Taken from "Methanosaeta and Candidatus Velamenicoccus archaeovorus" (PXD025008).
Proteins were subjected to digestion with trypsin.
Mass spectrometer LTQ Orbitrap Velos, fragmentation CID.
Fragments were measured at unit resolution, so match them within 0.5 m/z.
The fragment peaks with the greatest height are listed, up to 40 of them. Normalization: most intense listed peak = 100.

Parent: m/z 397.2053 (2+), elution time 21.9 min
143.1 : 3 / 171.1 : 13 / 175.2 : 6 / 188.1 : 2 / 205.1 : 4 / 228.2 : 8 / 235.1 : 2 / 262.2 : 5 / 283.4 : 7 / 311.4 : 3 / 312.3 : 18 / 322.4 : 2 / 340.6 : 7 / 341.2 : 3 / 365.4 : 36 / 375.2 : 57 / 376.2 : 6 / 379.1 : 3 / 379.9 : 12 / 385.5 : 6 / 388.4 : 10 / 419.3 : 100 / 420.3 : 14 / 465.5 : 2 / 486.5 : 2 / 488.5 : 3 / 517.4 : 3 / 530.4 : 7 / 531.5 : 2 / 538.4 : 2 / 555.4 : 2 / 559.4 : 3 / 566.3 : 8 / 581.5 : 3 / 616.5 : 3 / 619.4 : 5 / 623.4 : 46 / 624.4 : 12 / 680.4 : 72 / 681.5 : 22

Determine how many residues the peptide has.
7 residues long.

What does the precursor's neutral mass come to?
Neutral mass = 2 × (m/z − 1.00728) = 792.396 Da.

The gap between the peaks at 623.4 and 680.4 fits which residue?
A difference of 57.0 is observed; it matches glycine (G), residue mass 57.0.

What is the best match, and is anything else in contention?
LGGM[Oxidation]PFR - 0.99

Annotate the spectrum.
143.1  a2
171.1  b2
175.2  y1
228.2  b3
312.3  y5²⁺
322.4  y2
375.2  b4
376.2  b4+i
388.4  parent-H2O²⁺
419.3  y3
420.3  y3+i
566.3  y4
619.4  b6
623.4  y5
624.4  y5+i
680.4  y6
681.5  y6+i

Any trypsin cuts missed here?
Zero missed sites.

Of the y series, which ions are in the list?
y1, y2, y3, y4, y5 and y6.